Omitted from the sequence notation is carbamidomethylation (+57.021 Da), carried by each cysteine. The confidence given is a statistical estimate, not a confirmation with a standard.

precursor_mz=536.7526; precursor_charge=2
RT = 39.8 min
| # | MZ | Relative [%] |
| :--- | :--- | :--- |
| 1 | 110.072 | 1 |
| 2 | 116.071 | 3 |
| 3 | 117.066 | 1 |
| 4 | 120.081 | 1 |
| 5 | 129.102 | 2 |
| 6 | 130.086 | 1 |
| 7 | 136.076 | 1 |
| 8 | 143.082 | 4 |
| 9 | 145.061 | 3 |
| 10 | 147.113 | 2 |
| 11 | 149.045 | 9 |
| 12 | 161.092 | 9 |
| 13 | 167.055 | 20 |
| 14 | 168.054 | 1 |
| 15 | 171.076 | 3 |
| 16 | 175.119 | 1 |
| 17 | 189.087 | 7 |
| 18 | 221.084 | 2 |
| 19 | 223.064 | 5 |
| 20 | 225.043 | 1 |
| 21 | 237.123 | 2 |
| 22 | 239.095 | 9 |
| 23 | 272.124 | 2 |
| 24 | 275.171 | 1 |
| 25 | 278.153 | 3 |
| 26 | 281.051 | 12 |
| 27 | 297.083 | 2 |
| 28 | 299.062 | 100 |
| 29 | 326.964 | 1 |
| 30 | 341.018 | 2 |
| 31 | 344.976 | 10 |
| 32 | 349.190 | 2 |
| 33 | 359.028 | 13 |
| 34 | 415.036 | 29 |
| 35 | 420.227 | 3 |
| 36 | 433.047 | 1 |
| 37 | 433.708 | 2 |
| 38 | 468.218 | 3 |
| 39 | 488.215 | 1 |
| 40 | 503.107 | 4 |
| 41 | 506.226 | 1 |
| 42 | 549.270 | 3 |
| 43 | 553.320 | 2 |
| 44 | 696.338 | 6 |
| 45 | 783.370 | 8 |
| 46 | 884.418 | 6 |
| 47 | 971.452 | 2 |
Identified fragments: 147.113 [y1], 278.153 [y2], 349.190 [y3], 420.227 [y4], 549.270 [y5], 696.338 [y6], 783.370 [y7], 884.418 [y8], 971.452 [y9], 189.087 [b2], 129.102 [y1-H2O], 130.086 [y1-NH3], 433.708 [y8-H2O++], 171.076 [b2-H2O], 272.124 [b3-H2O], 506.226 [b5-H2O], 161.092 [a2], 120.081 [imm. F]
Potential peptides:
  TSTSFEAAMK: high
Precursor error: -0.0 ppm
Intensity explained: 21%
Bonds covered: 9 of 9
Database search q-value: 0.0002
Order taken from the database: none

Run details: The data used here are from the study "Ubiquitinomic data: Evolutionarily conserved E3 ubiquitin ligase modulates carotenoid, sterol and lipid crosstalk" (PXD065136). Sample organism: Phaffia rhodozyma. Experimental condition: strain: CBS 6938; genotype: wild type; material: cells; time: 12 h culture; extract: K-ε-GG ubiquitin remnant peptide enrichment. The digesting enzyme was trypsin. Instrument = Q Exactive HF-X; fragmentation = HCD.